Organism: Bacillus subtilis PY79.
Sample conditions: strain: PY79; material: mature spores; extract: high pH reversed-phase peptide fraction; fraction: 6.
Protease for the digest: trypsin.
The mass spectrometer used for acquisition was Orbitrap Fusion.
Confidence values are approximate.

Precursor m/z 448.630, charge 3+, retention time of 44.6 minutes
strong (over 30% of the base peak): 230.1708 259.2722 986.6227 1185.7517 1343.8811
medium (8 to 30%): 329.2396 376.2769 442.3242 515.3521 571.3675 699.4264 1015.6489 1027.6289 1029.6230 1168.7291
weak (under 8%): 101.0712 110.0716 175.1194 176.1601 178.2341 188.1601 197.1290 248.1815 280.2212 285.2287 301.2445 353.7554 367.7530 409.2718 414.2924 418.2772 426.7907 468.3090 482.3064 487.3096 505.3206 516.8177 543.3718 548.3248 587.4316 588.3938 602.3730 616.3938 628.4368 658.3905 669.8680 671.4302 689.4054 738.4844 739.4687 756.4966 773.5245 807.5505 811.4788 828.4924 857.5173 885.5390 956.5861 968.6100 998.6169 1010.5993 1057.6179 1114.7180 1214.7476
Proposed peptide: [TMT6plex]-VLEQIRK[TMT6plex] [99%]
Modified residues: a TMT 6/10/11-plex tag on the N-terminus and a TMT 6/10/11-plex tag on K7; Molecular formula: C55[13C]8H112N14[15N]2O15; Monoisotopic mass: 1342.8702 Da; Share of listed intensity explained: 38%; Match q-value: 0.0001; From protein: UvrABC system protein A (uvrA, O34863); Species: Bacillus subtilis; Precursor neutral mass: 1342.868 Da
What each peak is:
1343.8811	parent
230.1708	cleaved tag
376.2769	y1
571.3675	b3
442.3242	b2
329.2396	b1
1015.6489	y6
699.4264	b4
515.3521	y2-NH3
773.5245	y4
628.4368	y3-NH3
301.2445	a1
885.5390	y5-NH3
101.0712	imm. Q
543.3718	a3
756.4966	y4-NH3
671.4302	a4
968.6100	b6
998.6169	y6-NH3